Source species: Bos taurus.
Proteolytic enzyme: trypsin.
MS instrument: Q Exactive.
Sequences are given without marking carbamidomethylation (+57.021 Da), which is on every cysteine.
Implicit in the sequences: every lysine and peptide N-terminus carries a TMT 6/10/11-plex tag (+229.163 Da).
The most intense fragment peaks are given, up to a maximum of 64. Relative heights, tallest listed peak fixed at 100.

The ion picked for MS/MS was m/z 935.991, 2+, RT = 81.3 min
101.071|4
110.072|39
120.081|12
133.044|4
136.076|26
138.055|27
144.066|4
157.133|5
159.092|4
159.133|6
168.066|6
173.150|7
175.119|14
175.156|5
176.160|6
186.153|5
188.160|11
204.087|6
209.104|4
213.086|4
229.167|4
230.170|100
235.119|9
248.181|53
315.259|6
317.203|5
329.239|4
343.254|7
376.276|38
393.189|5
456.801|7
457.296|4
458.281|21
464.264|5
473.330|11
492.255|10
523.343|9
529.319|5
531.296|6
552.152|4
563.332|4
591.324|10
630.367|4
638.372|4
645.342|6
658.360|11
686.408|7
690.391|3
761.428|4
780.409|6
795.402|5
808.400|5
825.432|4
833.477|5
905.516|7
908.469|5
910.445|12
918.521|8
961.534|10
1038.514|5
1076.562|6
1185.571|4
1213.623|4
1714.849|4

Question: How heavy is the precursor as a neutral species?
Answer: First m/z − 1.00728, then × 2: 1869.967 Da.

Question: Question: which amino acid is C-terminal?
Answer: Lysine (K).

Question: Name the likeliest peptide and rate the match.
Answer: LN(+0.98)AEHDGAFYFK
Reliability: high, 99%

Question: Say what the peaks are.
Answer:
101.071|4 n/a
110.072|39 imm(H)
120.081|12 imm(F)
133.044|4 n/a
136.076|26 imm(Y)
138.055|27 n/a
144.066|4 n/a
157.133|5 n/a
159.092|4 n/a
159.133|6 n/a
168.066|6 n/a
173.150|7 n/a
175.119|14 n/a
175.156|5 n/a
176.160|6 n/a
186.153|5 n/a
188.160|11 n/a
204.087|6 n/a
209.104|4 n/a
213.086|4 n/a
229.167|4 n/a
230.170|100 whole tag
235.119|9 n/a
248.181|53 n/a
315.259|6 a1
317.203|5 n/a
329.239|4 n/a
343.254|7 b1
376.276|38 y1
393.189|5 n/a
456.801|7 n/a
457.296|4 n/a
458.281|21 b2
464.264|5 n/a
473.330|11 n/a
492.255|10 n/a
523.343|9 y2
529.319|5 b3
531.296|6 n/a
552.152|4 n/a
563.332|4 n/a
591.324|10 n/a
630.367|4 a4
638.372|4 n/a
645.342|6 n/a
658.360|11 b4
686.408|7 y3
690.391|3 n/a
761.428|4 n/a
780.409|6 n/a
795.402|5 n/a
808.400|5 n/a
825.432|4 n/a
833.477|5 y4
905.516|7 n/a
908.469|5 n/a
910.445|12 b6
918.521|8 n/a
961.534|10 y6
1038.514|5 b8
1076.562|6 y7
1185.571|4 b9
1213.623|4 y8
1714.849|4 n/a

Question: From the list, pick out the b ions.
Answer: b1, b2, b3, b4, b6, b8 and b9.

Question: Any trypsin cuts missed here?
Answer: None were missed.

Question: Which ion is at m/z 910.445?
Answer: At m/z 910.445: b6, corresponding to the first 6 residues (LNAEHD), charge 1+.